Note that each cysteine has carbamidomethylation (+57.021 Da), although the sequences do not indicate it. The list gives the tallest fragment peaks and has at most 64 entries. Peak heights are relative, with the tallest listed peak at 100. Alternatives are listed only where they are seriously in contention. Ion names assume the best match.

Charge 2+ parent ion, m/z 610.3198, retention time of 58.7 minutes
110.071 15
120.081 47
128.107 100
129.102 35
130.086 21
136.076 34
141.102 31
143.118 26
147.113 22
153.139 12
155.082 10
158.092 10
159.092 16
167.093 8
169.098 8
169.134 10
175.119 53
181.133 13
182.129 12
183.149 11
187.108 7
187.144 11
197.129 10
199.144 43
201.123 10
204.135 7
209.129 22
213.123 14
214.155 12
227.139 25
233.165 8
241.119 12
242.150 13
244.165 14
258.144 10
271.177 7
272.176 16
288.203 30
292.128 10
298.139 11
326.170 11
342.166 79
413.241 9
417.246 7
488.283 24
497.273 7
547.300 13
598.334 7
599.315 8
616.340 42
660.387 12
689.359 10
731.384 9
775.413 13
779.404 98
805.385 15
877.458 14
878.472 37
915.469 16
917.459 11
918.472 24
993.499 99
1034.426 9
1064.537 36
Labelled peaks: 175.12 = y_1 +R, 288.20 = y_2 +L, 417.25 = y_3 +E, 488.28 = y_4 +A, 616.34 = y_5 +Q, 779.40 = y_6 +Y, 878.47 = y_7 +V, 993.50 = y_8 +D, 1064.54 = y_9 +A, 227.14 = b_2 +(ac)-LA, 342.17 = b_3 +D, 158.09 = y_1-NH3, 271.18 = y_2-NH3, 598.33 = y_5-H2O, 599.32 = y_5-NH3, 209.13 = b_2-H2O, 128.11 = a_1, 199.14 = a_2, 292.13 = int. YQ, 136.08 = immonium Y
Putative peptide: (ac)-LADVYQAELR (prob. 99%)
Chemical formula: C54H86N14O18
Protein match: Glial fibrillary acidic protein (GFAP, P14136)
Protein's organism: Homo sapiens
Measured neutral mass: 1218.625 Da
Order not fixed by the main ion series: none

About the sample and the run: Sample origin: Homo sapiens. The sample: clinical group: histologically normal; time: adult; material: frontal cortex; extract: SDS-PAGE gel protein fractionation; method: gel fractionation, LTQ Orbitrap Elite; fraction: 16. enzyme=trypsin. Ions fragmented via HCD.